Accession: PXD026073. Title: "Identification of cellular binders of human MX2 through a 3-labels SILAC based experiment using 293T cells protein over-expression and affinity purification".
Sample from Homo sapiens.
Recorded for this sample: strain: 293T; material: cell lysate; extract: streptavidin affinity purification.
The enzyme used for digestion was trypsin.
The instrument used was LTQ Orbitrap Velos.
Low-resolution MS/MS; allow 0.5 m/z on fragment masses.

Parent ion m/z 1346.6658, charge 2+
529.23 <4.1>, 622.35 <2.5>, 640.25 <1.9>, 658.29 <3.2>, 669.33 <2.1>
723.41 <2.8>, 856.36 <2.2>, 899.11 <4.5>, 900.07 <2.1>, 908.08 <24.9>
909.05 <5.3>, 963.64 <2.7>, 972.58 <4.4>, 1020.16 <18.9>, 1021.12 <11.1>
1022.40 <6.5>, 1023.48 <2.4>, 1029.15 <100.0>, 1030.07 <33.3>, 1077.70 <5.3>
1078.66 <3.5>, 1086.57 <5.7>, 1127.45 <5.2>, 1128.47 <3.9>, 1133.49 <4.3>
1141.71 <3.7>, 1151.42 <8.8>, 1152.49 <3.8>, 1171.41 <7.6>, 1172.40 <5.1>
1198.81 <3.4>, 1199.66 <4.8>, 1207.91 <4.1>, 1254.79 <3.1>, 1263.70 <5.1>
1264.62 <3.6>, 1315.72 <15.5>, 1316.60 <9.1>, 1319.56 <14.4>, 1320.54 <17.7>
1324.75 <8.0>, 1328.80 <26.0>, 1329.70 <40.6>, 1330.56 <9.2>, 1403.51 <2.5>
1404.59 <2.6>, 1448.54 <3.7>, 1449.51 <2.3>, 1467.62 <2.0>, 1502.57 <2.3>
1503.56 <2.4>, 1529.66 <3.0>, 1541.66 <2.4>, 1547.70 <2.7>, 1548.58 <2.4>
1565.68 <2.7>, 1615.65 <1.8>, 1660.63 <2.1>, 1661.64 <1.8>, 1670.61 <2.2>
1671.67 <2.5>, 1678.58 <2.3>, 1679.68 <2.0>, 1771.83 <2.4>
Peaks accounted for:
ion	m/z
y4	529.23
y5-H2O	640.25
y5	658.29
y15++	908.08
y16++	972.58
y17-H2O++	1020.16
y8	1022.40
y8 13C	1023.48
y17++	1029.15
y18++	1086.57
b9	1127.45
b9 13C	1128.47
y9-H2O	1133.49
y9	1151.42
y9 13C	1152.49
y11-H2O	1319.56
y11-NH3	1320.54
y12-H2O	1448.54
b13	1541.66
y13-H2O	1547.70
y13	1565.68
y14-H2O	1660.63
b14	1670.61
b14 13C	1671.67
Sequences that fit:
* MFNQDIEK[Label:13C(6)15N(2)]LVEGEEVVR[Label:13C(6)15N(4)]ENETR[Label:13C(6)15N(4)] (confidence 99%)
Elemental formula: C94[13C]18H182N22[15N]10O41S | Calculated mass: 2691.3168 Da | Cleavages seen: 9 of 21 | Protein match: Interferon-induced GTP-binding protein Mx2 (MX2, P20592) | Organism: Homo sapiens